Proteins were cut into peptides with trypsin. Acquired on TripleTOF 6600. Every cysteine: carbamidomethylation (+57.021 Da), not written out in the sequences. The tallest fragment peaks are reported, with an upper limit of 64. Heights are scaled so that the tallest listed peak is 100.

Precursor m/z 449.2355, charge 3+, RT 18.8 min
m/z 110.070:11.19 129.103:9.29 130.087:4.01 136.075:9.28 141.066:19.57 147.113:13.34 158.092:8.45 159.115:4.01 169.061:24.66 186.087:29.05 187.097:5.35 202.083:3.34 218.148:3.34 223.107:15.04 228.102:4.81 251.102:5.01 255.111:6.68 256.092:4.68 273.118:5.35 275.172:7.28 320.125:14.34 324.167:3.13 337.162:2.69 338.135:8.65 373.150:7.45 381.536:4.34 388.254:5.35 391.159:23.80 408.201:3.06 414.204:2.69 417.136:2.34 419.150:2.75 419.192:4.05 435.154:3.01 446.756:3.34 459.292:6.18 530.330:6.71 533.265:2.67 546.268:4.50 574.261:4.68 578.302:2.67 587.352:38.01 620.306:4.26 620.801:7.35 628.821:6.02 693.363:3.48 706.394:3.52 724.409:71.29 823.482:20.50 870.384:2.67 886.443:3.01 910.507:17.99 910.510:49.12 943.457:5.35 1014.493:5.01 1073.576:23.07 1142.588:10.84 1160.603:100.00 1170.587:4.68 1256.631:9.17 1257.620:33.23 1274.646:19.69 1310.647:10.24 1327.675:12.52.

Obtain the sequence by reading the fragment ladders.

Neutral precursor mass: 1344.685 Da, from m/z 449.2355 at charge 3+.

y ladder from the C-terminus, baseline water + proton = 19.018:
y1 147.113: +128.095 = K
y2 218.148: +71.035 = A
y3 275.172: +57.024 = G
y4 388.254: +113.082 = L/I
y5 459.292: +71.038 = A
y6 530.330: +71.038 = A
y7 587.352: +57.022 = G
y8 724.409: +137.057 = H
y9 823.482: +99.073 = V
y10 910.510: +87.028 = S
y11 1073.576: +163.066 = Y
y12 1160.603: +87.027 = S
y13 1274.646: +114.043 = N
Last y ion to MH+: 71.05 = A

Beginning at a proton (1.007), read the b ions from the N-terminus:
b2 186.087: +185.080 = a gap that may be A + N, or G + Q (this step gives no order)
b3 273.118: +87.031 = S

Assigned peptide ANSYSVHGAALGAK, theoretical mass 1344.679 Da. Telling L from I takes more than these masses.

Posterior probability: 99%
Peak identities: 147.113 (y1), 218.148 (y2), 275.172 (y3), 388.254 (y4), 459.292 (y5), 530.330 (y6), 587.352 (y7), 724.409 (y8), 823.482 (y9), 910.510 (y10), 1073.576 (y11), 1160.603 (y12), 1274.646 (y13), 186.087 (b2), 273.118 (b3), 129.103 (y1-H2O), 130.087 (y1-NH3), 446.756 (y10-H2O 2+), 1142.588 (y12-H2O), 1256.631 (y13-H2O), 1257.620 (y13-NH3), 628.821 (y13-H2O 2+), 169.061 (b2-NH3), 255.111 (b3-H2O), 256.092 (b3-NH3), 158.092 (a2), 202.083 (int NS), 223.107 (int SY-CO), 251.102 (int SY), 320.125 (int SYS-H2O), 324.167 (int SVH), 337.162 (int HGAA), 338.135 (int SYS), 110.070 (immonium H), 136.075 (immonium Y)